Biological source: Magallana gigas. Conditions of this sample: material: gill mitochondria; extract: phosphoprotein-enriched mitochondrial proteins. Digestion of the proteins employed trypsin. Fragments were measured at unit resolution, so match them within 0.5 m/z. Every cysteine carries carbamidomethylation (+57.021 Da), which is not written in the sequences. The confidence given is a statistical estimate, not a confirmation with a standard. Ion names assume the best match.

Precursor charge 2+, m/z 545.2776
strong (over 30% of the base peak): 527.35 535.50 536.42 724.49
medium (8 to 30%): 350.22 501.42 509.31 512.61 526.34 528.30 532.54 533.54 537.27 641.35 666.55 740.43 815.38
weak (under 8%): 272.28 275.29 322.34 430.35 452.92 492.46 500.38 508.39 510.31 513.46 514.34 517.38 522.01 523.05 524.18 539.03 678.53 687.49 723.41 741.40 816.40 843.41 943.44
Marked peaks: 275.29 -> y2+, 350.22 -> b2+, 509.31 -> y4-H2O+, 527.35 -> y4+, 528.30 -> y4+ isotope, 536.42 -> parent-H2O++, 641.35 -> y5+, 723.41 -> y6-NH3+, 740.43 -> y6+, 741.40 -> y6+ isotope, 815.38 -> b6+, 816.40 -> b6+ isotope, 943.44 -> b7+
Candidates, best first:
#1 YWVNHDKK | 0.99
Mods: none
Mass error: +0.3 ppm
Share of listed intensity explained: 47%
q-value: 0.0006
Measured neutral mass: 1088.541 Da